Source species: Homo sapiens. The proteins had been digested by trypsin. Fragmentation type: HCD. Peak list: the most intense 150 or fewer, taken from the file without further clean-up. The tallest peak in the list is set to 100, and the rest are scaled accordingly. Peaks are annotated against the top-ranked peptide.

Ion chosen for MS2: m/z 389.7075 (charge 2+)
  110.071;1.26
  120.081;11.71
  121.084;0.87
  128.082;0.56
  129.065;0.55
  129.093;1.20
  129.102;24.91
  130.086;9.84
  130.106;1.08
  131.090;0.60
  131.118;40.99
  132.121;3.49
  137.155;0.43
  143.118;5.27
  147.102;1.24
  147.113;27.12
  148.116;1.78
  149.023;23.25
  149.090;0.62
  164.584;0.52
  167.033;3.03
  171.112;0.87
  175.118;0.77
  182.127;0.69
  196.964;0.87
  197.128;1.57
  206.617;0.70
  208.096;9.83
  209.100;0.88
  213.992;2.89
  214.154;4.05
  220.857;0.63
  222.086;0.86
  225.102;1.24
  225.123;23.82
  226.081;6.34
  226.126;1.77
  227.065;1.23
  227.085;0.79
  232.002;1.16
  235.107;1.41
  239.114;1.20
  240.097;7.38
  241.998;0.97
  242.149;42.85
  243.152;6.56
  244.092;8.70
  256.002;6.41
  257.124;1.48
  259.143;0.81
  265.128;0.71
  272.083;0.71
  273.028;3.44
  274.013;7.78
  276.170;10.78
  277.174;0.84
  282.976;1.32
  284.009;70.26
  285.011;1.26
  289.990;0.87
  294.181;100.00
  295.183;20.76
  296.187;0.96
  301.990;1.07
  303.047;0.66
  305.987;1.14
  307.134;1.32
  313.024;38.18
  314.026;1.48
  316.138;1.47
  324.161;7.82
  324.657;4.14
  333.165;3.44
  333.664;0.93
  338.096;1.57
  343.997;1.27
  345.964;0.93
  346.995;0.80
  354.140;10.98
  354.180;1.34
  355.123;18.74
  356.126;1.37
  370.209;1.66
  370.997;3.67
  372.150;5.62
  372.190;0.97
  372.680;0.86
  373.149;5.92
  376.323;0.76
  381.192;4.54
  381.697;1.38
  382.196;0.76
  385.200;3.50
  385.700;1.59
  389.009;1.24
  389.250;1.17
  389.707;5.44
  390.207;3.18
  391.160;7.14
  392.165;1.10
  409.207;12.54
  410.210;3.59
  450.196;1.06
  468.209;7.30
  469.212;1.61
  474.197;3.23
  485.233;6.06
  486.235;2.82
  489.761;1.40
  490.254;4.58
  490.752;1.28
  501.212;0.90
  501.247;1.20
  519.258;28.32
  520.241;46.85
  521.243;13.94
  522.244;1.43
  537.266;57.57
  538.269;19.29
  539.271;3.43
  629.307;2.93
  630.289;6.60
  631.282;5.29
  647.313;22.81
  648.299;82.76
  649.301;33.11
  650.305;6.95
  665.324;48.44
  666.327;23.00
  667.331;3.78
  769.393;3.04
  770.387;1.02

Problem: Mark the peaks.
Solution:
- 147.113: y1
- 294.181: y2
- 409.207: y3
- 537.266: y4
- 665.324: y5
- 333.165: y5²⁺
- 242.149: b2
- 370.209: b3
- 485.233: b4
- 129.102: y1-H2O
- 130.086: y1-NH3
- 276.170: y2-H2O
- 519.258: y4-H2O
- 520.241: y4-NH3
- 647.313: y5-H2O
- 648.299: y5-NH3
- 324.161: y5-H2O²⁺
- 225.123: b2-NH3
- 468.209: b4-NH3
- 214.154: a2
- 381.192: prec-NH3²⁺
- 389.707: prec²⁺
- 244.092: internal QD
- 257.124: internal QQ
- 372.150: internal QQD
- 391.160: internal QDF
- 120.081: F immonium
- 121.084: F immonium 13C
- 130.106: y1-H2O 13C
- 131.090: y1-NH3 13C
- 148.116: y1 13C
- 226.126: b2-NH3 13C
- 243.152: b2 13C
- 277.174: y2-H2O 13C
- 295.183: y2 13C
- 296.187: y2 13C2
- 333.664: y5²⁺ 13C
- 381.697: prec-NH3²⁺ 13C
- 382.196: prec-NH3²⁺ 13C2
- 390.207: prec²⁺ 13C
- 392.165: internal QDF 13C
- 410.210: y3 13C
- 469.212: b4-NH3 13C
- 486.235: b4 13C
- 521.243: y4-NH3 13C
- 522.244: y4-NH3 13C2
- 538.269: y4 13C
- 539.271: y4 13C2
- 649.301: y5-NH3 13C
- 650.305: y5-NH3 13C2
- 666.327: y5 13C
- 667.331: y5 13C2

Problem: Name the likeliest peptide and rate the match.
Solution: LQQDFK, confident